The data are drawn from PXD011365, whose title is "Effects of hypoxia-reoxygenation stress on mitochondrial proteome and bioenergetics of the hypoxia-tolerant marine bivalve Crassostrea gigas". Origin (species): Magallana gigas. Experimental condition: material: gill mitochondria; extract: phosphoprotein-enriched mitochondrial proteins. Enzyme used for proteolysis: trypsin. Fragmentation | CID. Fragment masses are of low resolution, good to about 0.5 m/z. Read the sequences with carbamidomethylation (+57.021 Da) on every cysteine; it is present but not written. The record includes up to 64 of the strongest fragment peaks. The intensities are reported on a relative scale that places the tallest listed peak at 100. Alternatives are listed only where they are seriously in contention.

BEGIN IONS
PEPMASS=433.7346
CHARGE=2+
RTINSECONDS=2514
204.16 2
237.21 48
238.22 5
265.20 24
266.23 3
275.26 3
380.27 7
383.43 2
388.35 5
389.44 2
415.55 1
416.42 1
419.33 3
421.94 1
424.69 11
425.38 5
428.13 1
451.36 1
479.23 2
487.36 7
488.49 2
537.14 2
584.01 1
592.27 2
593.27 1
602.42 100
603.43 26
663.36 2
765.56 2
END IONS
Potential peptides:
1) TYDVIAGK (prob. 0.99)
Modifications: none
Calculated mass: 865.4545 Da
Precursor mass error: +0.1 ppm
Share of listed intensity explained: 90%
Bonds covered: 6 of 7
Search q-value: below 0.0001
What each peak is: y2 204.16, a2 237.21, b2 265.20, y3 275.26, b3 380.27, y7²⁺ 383.43, y4 388.35, y4+i 389.44, p-H2O²⁺ 424.69, b4 479.23, y5 487.36, y5+i 488.49, y6 602.42, y6+i 603.43, b6 663.36, y7 765.56